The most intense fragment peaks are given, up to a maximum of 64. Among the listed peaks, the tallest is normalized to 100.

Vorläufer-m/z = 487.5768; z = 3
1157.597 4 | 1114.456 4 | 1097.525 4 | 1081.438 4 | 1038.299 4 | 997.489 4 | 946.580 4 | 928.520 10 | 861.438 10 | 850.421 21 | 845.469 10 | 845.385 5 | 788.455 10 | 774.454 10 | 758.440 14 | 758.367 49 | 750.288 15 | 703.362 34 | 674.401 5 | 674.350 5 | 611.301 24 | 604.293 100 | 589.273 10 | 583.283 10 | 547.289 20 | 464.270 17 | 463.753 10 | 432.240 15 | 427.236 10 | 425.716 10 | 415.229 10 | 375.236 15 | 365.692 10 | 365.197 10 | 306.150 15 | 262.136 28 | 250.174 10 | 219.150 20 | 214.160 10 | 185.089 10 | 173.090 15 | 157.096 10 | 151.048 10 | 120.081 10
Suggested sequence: LHNVM[Oxidation]FVGDGIDK
Confidence: almost certain
Competing matches: nothing close
Molecular formula: C64H101N17O20S
Calculated mass: 1459.7130 Da
Mass error: -3.0 ppm
Bonds covered: 7 of 12
Protein match: Pectinesterase (LOC101510950, A0A1S3EB87)
Residues: 228-240
Neutral mass: 1459.709 Da
Order not fixed by the main ion series: L1-N3, G8-D9, G10-I11, D12-K13
Peak assignments:
- 262.136: y2
- 432.240: y4
- 604.293: y6
- 703.362: y7
- 850.421: y8
- 425.716: y8²⁺
- 365.197: b3
- 464.270: b4
- 611.301: b5
- 306.150: b5²⁺
- 758.367: b6
- 157.096: internal VG
- 120.081: Imm-F

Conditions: Material from Cicer arietinum was analysed. Phenol extraction with methanolic ammonium acetate precipitation, TFE-based in-solution trypsin digestion, TiO2 phosphopeptide enrichment; LC-MS/MS on TripleTOF 6600. Recorded for this sample: material: seed; extract: TiO2 phosphopeptide enrichment. The protein sample was treated with trypsin for digestion. Instrument for these spectra: TripleTOF 6600.